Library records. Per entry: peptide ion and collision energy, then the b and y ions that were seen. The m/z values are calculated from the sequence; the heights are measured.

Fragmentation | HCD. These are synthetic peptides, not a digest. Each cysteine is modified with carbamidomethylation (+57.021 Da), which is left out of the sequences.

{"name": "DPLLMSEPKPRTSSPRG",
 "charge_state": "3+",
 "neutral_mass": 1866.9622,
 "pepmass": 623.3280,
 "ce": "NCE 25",
 "peakList": [[213.087,8.0,"b2"],[326.171,34.0,"b3"],[429.233,3.0,"y8 2+"],[439.255,21.0,"b4"],[541.807,26.0,"y10 2+"],[570.296,7.0,"b5"],[604.305,1.0,"y6"],[606.328,9.0,"y11 2+"],[649.844,49.0,"y12 2+"],[657.328,2.0,"b6"],[715.364,100.0,"y13 2+"],[771.906,54.0,"y14 2+"],[786.370,1.0,"b7"],[828.448,12.0,"y15 2+"]]}

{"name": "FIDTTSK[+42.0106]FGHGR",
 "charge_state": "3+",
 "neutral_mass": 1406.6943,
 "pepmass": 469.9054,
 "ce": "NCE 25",
 "peakList": [[232.140,3.0,"y2"],[261.160,9.0,"b2"],[369.199,2.0,"y3"],[372.201,1.0,"y6 2+"],[376.187,2.0,"b3"],[415.717,5.0,"y7 2+"],[426.221,6.0,"y4"],[466.241,10.0,"y8 2+"],[516.765,13.0,"y9 2+"],[573.289,9.0,"y5"],[574.278,100.0,"y10 2+"],[630.820,12.0,"y11 2+"],[743.395,3.0,"y6"],[830.427,4.0,"y7"],[931.474,2.0,"y8"]]}

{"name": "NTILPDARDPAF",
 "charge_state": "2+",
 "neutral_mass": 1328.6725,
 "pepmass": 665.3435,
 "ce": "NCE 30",
 "peakList": [[166.086,27.0,"y1"],[216.098,6.0,"b2"],[237.123,10.0,"y2"],[329.182,52.0,"b3"],[334.176,5.0,"y3"],[442.266,2.0,"b4"],[444.714,14.0,"y8 2+"],[501.256,2.0,"y9 2+"],[605.304,2.0,"y5"],[608.322,5.0,"y11 2+"],[676.341,33.0,"y6"],[791.368,4.0,"y7"],[888.421,100.0,"y8"],[996.511,2.0,"b9"],[1001.505,7.0,"y9"],[1093.564,2.0,"b10"],[1164.601,3.0,"b11"]]}

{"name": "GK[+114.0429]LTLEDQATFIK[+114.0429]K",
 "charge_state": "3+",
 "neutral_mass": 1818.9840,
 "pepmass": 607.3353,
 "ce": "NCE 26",
 "peakList": [[147.113,10.0,"y1"],[300.167,20.0,"b2"],[325.205,6.0,"y4 2+"],[375.729,15.0,"y5 2+"],[378.716,4.0,"b6 2+"],[389.251,32.0,"y2"],[411.248,5.0,"y6 2+"],[413.251,24.0,"b3"],[436.230,11.0,"b7 2+"],[475.277,4.0,"y7 2+"],[500.259,14.0,"b8 2+"],[502.335,45.0,"y3"],[514.298,15.0,"b4"],[532.790,7.0,"y8 2+"],[535.777,13.0,"b9 2+"],[586.301,8.0,"b10 2+"],[597.312,6.0,"y9 2+"],[627.382,24.0,"b5"],[649.403,66.0,"y4"],[653.854,10.0,"y10 2+"],[659.836,2.0,"b11 2+"],[704.378,13.0,"y11 2+"],[716.378,1.0,"b12 2+"],[750.451,100.0,"y5"],[756.425,28.0,"b6"],[760.920,24.0,"y12 2+"],[821.488,53.0,"y6"],[837.446,4.0,"b13 2+"],[871.452,19.0,"b7"],[949.547,4.0,"y7"],[999.511,17.0,"b8"],[1064.573,8.0,"y8"],[1070.548,12.0,"b9"],[1171.595,5.0,"b10"],[1193.616,4.0,"y9"],[1306.700,1.0,"y10"],[1318.664,2.0,"b11"],[1431.748,1.0,"b12"]]}

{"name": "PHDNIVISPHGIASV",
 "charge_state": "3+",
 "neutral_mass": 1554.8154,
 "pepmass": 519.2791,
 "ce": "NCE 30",
 "peakList": [[118.086,45.0,"y1"],[205.118,34.0,"y2"],[232.598,2.0,"b4 2+"],[235.119,30.0,"b2"],[276.155,3.0,"y3"],[289.140,4.0,"b5 2+"],[338.674,6.0,"b6 2+"],[350.146,10.0,"b3"],[438.732,3.0,"b8 2+"],[440.748,4.0,"y9 2+"],[464.189,34.0,"b4"],[555.788,13.0,"b10 2+"],[577.273,100.0,"b5"],[583.320,14.0,"y6"],[584.299,53.0,"b11 2+"],[640.841,26.0,"b12 2+"],[661.359,2.0,"y13 2+"],[676.341,67.0,"b6"],[680.373,23.0,"y7"],[719.875,13.0,"b14 2+"],[767.405,15.0,"y8"],[789.425,9.0,"b7"],[876.457,5.0,"b8"],[880.489,27.0,"y9"],[979.557,1.0,"y10"]]}

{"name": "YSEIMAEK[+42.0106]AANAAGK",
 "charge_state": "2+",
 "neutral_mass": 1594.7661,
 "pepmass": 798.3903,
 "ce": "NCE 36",
 "peakList": [[147.113,15.0,"y1"],[204.134,59.0,"y2"],[251.103,55.0,"b2"],[275.171,50.0,"y3"],[346.208,50.0,"y4"],[380.145,100.0,"b3"],[460.251,58.0,"y5"],[493.229,14.0,"b4"],[531.289,74.0,"y6"],[602.326,74.0,"y7"],[772.431,55.0,"y8"],[901.474,48.0,"y9"],[972.511,85.0,"y10"],[1103.551,65.0,"y11"],[1216.635,11.0,"y12"]]}

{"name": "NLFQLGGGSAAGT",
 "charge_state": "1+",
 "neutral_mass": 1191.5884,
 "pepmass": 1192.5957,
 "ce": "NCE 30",
 "peakList": [[228.134,79.0,"b2"],[375.203,100.0,"b3"],[503.261,79.0,"b4"],[577.258,22.0,"y8"],[616.345,53.0,"b5"],[673.367,13.0,"b6"],[690.342,29.0,"y9"],[945.479,16.0,"b10"]]}

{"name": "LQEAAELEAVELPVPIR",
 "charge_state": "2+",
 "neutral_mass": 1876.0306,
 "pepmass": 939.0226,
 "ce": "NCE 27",
 "peakList": [[175.119,11.0,"y1"],[242.150,59.0,"b2"],[371.193,34.0,"b3"],[385.256,61.0,"y3"],[442.230,25.0,"b4"],[484.324,3.0,"y4"],[513.267,18.0,"b5"],[581.377,100.0,"y5"],[642.309,27.0,"b6"],[694.461,58.0,"y6"],[755.393,18.0,"b7"],[823.504,73.0,"y7"],[882.481,2.0,"y16 2+"],[884.436,17.0,"b8"],[922.572,52.0,"y8"],[955.473,16.0,"b9"],[993.609,69.0,"y9"],[1054.542,12.0,"b10"],[1122.652,78.0,"y10"],[1183.584,13.0,"b11"],[1235.736,51.0,"y11"],[1296.668,6.0,"b12"],[1364.778,41.0,"y12"],[1393.721,5.0,"b13"],[1435.816,33.0,"y13"],[1506.853,20.0,"y14"],[1635.895,25.0,"y15"]]}

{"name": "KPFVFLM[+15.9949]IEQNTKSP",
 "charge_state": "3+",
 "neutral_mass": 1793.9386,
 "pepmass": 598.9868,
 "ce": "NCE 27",
 "peakList": [[116.071,100.0,"y1"],[203.103,62.0,"y2"],[226.155,8.0,"b2"],[331.198,14.0,"y3"],[337.677,3.0,"y6 2+"],[366.726,9.0,"b6 2+"],[373.223,6.0,"b3"],[402.198,3.0,"y7 2+"],[432.245,10.0,"y4"],[440.243,63.0,"b7 2+"],[458.740,5.0,"y8 2+"],[472.292,19.0,"b4"],[496.786,8.0,"b8 2+"],[532.258,2.0,"y9 2+"],[546.288,20.0,"y5"],[561.307,11.0,"b9 2+"],[588.800,1.0,"y10 2+"],[619.360,31.0,"b5"],[625.336,5.0,"b10 2+"],[662.334,1.0,"y11 2+"],[674.347,34.0,"y6"],[682.358,4.0,"b11 2+"],[732.444,53.0,"b6"],[732.881,11.0,"b12 2+"],[796.929,6.0,"b13 2+"],[803.389,25.0,"y7"],[840.445,41.0,"b14 2+"],[879.480,50.0,"b7"],[916.473,16.0,"y8"],[992.564,18.0,"b8"],[1063.509,3.0,"y9"],[1121.606,10.0,"b9"],[1249.665,4.0,"b10"],[1363.708,2.0,"b11"],[1464.755,5.0,"b12"]]}

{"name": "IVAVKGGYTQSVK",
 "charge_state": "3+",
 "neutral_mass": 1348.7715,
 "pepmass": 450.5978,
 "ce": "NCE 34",
 "peakList": [[147.113,22.0,"y1"],[213.160,24.0,"b2"],[246.181,8.0,"y2"],[284.197,2.0,"b3"],[333.213,15.0,"y3"],[461.272,7.0,"y4"],[484.264,100.0,"y9 2+"],[533.798,16.0,"y10 2+"],[562.320,12.0,"y5"],[569.317,33.0,"y11 2+"],[618.851,23.0,"y12 2+"],[725.383,4.0,"y6"],[782.404,13.0,"y7"],[839.426,98.0,"y8"],[967.521,33.0,"y9"],[1066.589,4.0,"y10"]]}

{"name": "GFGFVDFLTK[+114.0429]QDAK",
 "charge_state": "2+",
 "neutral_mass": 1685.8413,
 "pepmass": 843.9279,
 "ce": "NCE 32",
 "peakList": [[147.113,18.0,"y1"],[205.097,52.0,"b2"],[218.150,13.0,"y2"],[262.119,74.0,"b3"],[333.177,19.0,"y3"],[409.187,28.0,"b4"],[461.235,31.0,"y4"],[508.255,5.0,"b5"],[623.282,9.0,"b6"],[703.373,36.0,"y5"],[804.421,79.0,"y6"],[917.505,53.0,"y7"],[1064.573,48.0,"y8"],[1179.600,100.0,"y9"],[1278.669,51.0,"y10"]]}

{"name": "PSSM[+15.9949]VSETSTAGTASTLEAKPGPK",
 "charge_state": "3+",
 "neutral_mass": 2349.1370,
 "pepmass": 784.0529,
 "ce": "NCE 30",
 "peakList": [[147.113,6.0,"y1"],[185.092,20.0,"b2"],[244.166,16.0,"y2"],[272.124,8.0,"b3"],[398.240,70.0,"y4"],[419.159,28.0,"b4"],[420.253,6.0,"y8 2+"],[470.777,6.0,"y9 2+"],[514.293,18.0,"y10 2+"],[518.228,48.0,"b5"],[526.335,21.0,"y5"],[549.811,21.0,"y11 2+"],[597.372,36.0,"y6"],[600.335,18.0,"y12 2+"],[605.260,8.0,"b6"],[628.846,23.0,"y13 2+"],[726.414,61.0,"y7"],[734.303,28.0,"b7"],[758.404,10.0,"y16 2+"],[808.928,21.0,"y17 2+"],[835.350,17.0,"b8"],[839.499,74.0,"y8"],[873.449,7.0,"y18 2+"],[916.965,56.0,"y19 2+"],[940.546,55.0,"y9"],[966.500,24.0,"y20 2+"],[1023.430,7.0,"b10"],[1027.578,100.0,"y10"],[1083.533,7.0,"y22 2+"],[1098.615,43.0,"y11"],[1127.049,7.0,"y23 2+"],[1151.489,8.0,"b12"],[1199.663,8.0,"y12"],[1256.684,35.0,"y13"],[1327.722,9.0,"y14"]]}

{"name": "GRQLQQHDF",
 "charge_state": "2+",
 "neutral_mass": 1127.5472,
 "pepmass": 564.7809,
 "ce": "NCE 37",
 "peakList": [[166.086,6.0,"y1"],[214.130,8.0,"b2"],[281.113,6.0,"y2"],[292.169,8.0,"b5 2+"],[342.188,10.0,"b3"],[356.198,2.0,"b6 2+"],[418.172,24.0,"y3"],[424.728,14.0,"b7 2+"],[455.272,19.0,"b4"],[482.241,39.0,"b8 2+"],[546.231,3.0,"y4"],[583.331,61.0,"b5"],[711.390,100.0,"b6"],[787.373,2.0,"y6"],[848.449,6.0,"b7"],[963.476,2.0,"b8"]]}

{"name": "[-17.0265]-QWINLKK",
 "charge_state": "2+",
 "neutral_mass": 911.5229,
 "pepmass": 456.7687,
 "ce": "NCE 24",
 "peakList": [[147.113,43.0,"y1"],[275.208,33.0,"y2"],[298.119,32.0,"b2"],[308.213,26.0,"y5 2+"],[388.292,29.0,"y3"],[401.253,4.0,"y6 2+"],[411.203,30.0,"b3"],[502.335,100.0,"y4"],[525.246,30.0,"b4"],[615.419,40.0,"y5"],[638.330,23.0,"b5"]]}